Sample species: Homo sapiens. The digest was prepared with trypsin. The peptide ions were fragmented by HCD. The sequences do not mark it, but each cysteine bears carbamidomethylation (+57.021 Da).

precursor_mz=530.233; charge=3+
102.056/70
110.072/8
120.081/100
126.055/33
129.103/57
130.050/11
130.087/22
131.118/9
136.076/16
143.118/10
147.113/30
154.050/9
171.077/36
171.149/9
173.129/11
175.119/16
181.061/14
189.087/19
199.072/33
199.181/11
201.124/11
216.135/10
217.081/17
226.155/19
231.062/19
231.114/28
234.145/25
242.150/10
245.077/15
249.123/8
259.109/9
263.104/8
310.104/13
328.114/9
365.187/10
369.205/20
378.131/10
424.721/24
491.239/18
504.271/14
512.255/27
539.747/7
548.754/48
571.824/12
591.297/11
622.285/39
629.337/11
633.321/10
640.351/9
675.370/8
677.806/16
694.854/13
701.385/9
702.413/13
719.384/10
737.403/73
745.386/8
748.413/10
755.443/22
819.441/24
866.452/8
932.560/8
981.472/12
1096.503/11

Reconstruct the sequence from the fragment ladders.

The neutral mass of the precursor (m/z 530.233, 3+) is 1587.677 Da.

y ladder (C-terminus first), start = water + proton (19.018):
y1 147.113: +128.095 = K
y2 234.145: +87.032 = S
y3 365.187: +131.042 = M
y4 512.255: +147.068 = F
y5 640.351: +128.096 = K
y6 737.403: +97.052 = P
y7 866.452: +129.049 = E
y8 981.472: +115.020 = D
y9 1096.503: +115.031 = D
Interval from the last y ion to the full peptide (MH+): 492.18 = a gap (residues unknown)

Partial sequence: [492.18]DDEPKFMSK.

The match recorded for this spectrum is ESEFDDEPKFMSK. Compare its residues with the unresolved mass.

The gap of 492.18 is ESEF, calculated 492.186.
Total: 1587.676 Da calculated, 1587.677 Da from the precursor.

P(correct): 0.99
Interpreted peaks:
120.081  F immonium
737.403  y6+
102.056  a1+
129.103  y1-H2O+
548.754  y9++
622.285  y10++
199.072  b2-H2O+
147.113  y1+
512.255  y4+
234.145  y2+
424.721  y7-H2O++
130.087  y1-NH3+
369.205  y6++
189.087  a2+
231.062  internal DD
226.155  internal PK
491.239  y8++
217.081  b2+
677.806  y11-H2O++
245.077  internal DE
981.472  y8+
1096.503  y9+
591.297  internal PKFMS
378.131  internal FDD
365.187  y3+
216.135  y2-H2O+
328.114  b3-H2O+
640.351  y5+
866.452  y7+
263.104  internal FD
539.747  y9-H2O++